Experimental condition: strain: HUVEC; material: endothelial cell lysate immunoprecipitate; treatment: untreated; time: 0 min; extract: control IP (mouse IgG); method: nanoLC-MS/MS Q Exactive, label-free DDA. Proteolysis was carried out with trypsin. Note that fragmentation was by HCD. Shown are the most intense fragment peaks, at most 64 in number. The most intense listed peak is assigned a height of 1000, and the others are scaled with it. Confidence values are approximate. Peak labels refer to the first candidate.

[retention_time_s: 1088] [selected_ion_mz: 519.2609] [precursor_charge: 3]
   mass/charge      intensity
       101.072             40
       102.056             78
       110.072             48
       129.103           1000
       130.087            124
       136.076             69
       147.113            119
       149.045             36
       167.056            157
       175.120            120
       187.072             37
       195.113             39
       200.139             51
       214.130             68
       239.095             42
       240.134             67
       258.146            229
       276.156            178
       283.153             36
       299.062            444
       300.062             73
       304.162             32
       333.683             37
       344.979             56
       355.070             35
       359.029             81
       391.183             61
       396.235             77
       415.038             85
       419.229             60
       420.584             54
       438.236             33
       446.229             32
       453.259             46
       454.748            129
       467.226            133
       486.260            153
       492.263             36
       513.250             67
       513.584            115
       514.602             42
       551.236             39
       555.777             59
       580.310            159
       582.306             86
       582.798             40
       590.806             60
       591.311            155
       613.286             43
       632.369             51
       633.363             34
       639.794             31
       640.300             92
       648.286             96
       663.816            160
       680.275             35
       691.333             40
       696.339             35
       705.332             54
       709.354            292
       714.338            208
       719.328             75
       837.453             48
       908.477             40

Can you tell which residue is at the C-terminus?
R, that is, arginine.

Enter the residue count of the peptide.
Number of residues: 13.

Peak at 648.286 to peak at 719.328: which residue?
The distance between the peaks is 71.042, which fits the residue mass of alanine (A), 71.037.

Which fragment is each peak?
- 175.120: y(1)
- 304.162: y(2)
- 467.226: y(3)
- 580.310: y(4)
- 709.354: y(5)
- 837.453: y(6)
- 419.229: y(6)^2
- 454.748: y(7)^2
- 555.777: y(9)^2
- 613.286: y(10)^2
- 663.816: y(11)^2
- 714.338: y(12)^2
- 446.229: b(4)
- 648.286: b(6)
- 719.328: b(7)
- 691.333: b(12)^2
- 705.332: y(12)-18^2
- 513.584: precursor-17^3
- 102.056: imm. E
- 136.076: imm. Y

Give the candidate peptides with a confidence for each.
1) KTTDSDAKEIYER, confident